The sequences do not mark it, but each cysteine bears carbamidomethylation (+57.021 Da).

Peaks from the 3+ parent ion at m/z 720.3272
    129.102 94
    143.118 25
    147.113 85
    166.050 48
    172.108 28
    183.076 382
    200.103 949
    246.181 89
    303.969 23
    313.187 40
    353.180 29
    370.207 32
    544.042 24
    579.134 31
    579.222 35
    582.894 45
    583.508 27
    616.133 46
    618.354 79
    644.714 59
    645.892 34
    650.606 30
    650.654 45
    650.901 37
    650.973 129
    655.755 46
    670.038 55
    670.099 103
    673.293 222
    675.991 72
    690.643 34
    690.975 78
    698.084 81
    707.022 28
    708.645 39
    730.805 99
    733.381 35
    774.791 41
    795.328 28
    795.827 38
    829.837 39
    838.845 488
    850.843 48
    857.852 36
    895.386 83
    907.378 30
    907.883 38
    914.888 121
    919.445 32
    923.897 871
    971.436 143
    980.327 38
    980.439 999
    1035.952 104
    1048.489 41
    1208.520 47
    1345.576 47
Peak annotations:
147.113  y1
246.181  y2
618.354  y5
733.381  y6
919.445  y8
1048.489  y9
1208.520  y10
1345.576  y11
673.293  y11++
730.805  y12++
795.328  y13++
838.845  y14++
895.386  y15++
923.897  y16++
980.439  y17++
200.103  b2
313.187  b3
370.207  b4
129.102  y1-H2O
829.837  y14-H2O++
914.888  y16-H2O++
971.436  y17-H2O++
1035.952  y18-NH3++
183.076  b2-NH3
353.180  b4-NH3
172.108  a2
795.827  y13++ isotope
Proposed peptides: {"AQLGISEDHCEGEDRSEVK": "high, 99%"}
Chemical formula: C86H139N27O36S
Theoretical neutral mass: 2157.9597 Da
Explained intensity: 79%
Bonds covered: 14 of 18
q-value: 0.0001
Observed mass: 2157.960 Da
Order not shown by the fragments: A1-Q2, G12-E13, R15-E17

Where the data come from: The sample under study is from Mus musculus. Experimental condition: strain: mHippoE-2; material: hippocampal cell line lysate; extract: RNA pulldown, streptavidin-agarose, biotin elution. enzyme=trypsin. Instrument used: Q Exactive HF.